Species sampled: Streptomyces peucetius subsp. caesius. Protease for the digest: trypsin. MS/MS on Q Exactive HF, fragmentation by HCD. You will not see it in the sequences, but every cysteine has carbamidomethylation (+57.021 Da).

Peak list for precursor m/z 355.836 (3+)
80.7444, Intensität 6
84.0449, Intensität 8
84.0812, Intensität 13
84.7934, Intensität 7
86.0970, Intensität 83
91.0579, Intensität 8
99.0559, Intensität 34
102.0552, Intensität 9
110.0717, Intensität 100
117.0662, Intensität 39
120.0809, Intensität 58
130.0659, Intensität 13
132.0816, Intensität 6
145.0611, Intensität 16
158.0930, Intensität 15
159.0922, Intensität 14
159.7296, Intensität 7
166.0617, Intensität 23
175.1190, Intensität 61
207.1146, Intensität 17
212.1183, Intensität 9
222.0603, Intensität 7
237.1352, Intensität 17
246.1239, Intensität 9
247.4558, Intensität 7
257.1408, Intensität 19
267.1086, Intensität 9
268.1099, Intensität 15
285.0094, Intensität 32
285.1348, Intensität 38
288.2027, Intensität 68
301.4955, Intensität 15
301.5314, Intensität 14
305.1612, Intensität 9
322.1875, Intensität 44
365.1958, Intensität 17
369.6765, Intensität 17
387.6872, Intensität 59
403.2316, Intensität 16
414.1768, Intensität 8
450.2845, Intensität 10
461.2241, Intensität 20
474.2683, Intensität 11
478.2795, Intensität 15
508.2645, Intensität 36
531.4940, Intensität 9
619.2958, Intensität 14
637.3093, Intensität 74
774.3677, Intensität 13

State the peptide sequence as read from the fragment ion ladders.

Neutral mass 1064.486 Da (precursor m/z 355.836, 3+).

Reading the y ions from the C-terminus, with water plus a proton (19.018) as the start:
y1 175.1190: +156.1012 = R
y2 322.1875: +147.0685 = F
y3 508.2645: +186.0770 = W
y4 637.3093: +129.0448 = E
y5 774.3677: +137.0584 = H
Last y -> MH+ (whole peptide): 291.13 = maybe Q + Y; order not shown

Sequence with mass gaps: [gap 291.13]HEWFR.

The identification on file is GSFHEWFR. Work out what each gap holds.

The gap of 291.13 is GSF, calculated 291.122.
Peptide mass: 1064.483 Da (calculated).

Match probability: 0.99
Peak identities:
mz,ion
84.04,immonium E-H2O
102.06,immonium E
110.07,immonium H
117.07,a2
120.08,immonium F
145.06,b2
158.09,y1-NH3
159.09,immonium W
175.12,y1
246.12,y3-NH3++
257.14,int FH-CO
267.11,int HE
285.13,int FH
305.16,y2-NH3
322.19,y2
387.69,y5++
414.18,int FHE
461.22,y6++
508.26,y3
619.30,y4-H2O
637.31,y4
774.37,y5
Likely also present: VHAGILADLR (3+, m/z 355.55): b2 237.14, y2 288.20, b4 365.20, y3 403.23, y4 474.27, b5 478.28